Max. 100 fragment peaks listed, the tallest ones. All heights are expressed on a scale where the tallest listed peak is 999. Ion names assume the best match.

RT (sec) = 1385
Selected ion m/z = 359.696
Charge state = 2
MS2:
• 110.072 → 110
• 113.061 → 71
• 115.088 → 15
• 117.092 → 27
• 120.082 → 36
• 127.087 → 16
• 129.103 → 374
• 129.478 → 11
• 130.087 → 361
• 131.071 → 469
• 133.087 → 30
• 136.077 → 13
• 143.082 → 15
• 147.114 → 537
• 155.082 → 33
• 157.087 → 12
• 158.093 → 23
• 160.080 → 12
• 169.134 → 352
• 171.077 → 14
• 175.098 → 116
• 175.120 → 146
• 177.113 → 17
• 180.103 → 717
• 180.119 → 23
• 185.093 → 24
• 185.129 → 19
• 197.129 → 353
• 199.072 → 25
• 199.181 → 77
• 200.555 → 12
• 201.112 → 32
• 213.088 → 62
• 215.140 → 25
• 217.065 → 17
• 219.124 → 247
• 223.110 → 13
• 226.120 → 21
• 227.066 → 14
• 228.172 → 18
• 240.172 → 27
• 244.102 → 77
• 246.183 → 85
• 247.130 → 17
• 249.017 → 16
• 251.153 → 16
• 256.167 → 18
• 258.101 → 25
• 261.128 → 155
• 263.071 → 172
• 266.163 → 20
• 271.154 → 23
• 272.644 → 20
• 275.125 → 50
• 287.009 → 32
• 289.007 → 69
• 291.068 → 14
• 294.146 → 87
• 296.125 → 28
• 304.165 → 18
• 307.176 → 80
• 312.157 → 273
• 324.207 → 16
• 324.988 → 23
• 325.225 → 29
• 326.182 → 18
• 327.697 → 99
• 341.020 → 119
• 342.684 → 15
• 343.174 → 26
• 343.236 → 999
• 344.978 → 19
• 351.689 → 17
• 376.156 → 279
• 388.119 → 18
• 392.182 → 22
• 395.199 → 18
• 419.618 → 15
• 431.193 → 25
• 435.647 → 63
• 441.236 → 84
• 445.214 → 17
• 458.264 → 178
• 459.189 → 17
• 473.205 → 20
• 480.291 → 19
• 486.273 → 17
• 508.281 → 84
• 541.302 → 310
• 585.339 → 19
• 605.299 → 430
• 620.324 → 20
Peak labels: y1-H2O = 129.10 | y1-NH3 = 130.09 | y1 = 147.11 | b2-CH4SO = 197.13 | y2-H2O = 228.17 | y2 = 246.18 | b2 = 261.13 | y5-H2O(2+) = 294.15 | b3-CH4SO = 312.16 | y3-H2O = 325.23 | p-CH4SO(2+) = 327.70 | y3 = 343.24 | b3 = 376.16 | y4-NH3 = 441.24 | a4 = 445.21 | y4 = 458.26 | b4 = 473.21 | b5-CH4SO = 508.28 | y5-CH4SO = 541.30 | y5 = 605.30
Shortlist: {"LM(ox)DPVK": "confident"}
Modifications: oxidation on M2 | Monoisotopic mass: 717.3731 Da

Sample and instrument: Sample source (organism): Homo sapiens. Fragment ions were generated by HCD.